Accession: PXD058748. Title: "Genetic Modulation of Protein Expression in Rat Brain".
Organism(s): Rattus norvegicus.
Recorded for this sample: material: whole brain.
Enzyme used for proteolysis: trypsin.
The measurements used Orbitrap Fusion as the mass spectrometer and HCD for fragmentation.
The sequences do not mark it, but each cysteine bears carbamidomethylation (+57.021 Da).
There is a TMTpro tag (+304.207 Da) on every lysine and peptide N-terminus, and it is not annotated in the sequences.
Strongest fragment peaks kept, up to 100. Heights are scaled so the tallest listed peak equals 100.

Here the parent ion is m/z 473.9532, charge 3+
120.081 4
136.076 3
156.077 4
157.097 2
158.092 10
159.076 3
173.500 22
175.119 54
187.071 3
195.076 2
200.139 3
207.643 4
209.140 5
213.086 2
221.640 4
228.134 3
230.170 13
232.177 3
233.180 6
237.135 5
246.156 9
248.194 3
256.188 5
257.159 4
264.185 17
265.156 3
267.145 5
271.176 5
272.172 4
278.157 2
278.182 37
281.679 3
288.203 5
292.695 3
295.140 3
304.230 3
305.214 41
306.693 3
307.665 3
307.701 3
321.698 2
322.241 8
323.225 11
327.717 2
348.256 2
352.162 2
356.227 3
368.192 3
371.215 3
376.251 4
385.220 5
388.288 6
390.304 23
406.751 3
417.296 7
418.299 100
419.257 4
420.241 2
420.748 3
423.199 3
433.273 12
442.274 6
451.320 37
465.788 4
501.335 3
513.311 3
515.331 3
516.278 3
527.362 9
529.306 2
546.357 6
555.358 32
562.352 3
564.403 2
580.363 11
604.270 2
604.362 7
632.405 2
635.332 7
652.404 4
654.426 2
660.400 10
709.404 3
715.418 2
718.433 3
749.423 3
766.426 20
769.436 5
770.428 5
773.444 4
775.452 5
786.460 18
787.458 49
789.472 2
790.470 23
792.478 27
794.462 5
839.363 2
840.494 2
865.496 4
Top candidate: IHVGEEK - 0.99
Calculated mass: 1418.8379 Da; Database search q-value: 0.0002; Protein match: Seizure 6-like protein (Sez6l, D4AD89); Position in protein: 598-604
Interpreted peaks: b2²⁺ at 278.182, y2-H2O²⁺ at 281.679, cleaved tag at 305.214, b3²⁺ at 327.717, b4²⁺ at 356.227, a1 at 390.304, b1 at 418.299, b5²⁺ at 420.748, int. HVGE at 423.199, y1 at 451.320, a2 at 527.362, b2 at 555.358, y2-H2O at 562.352, y2 at 580.363, b3 at 654.426, y3 at 709.404, y4 at 766.426, b5 at 840.494, y5 at 865.496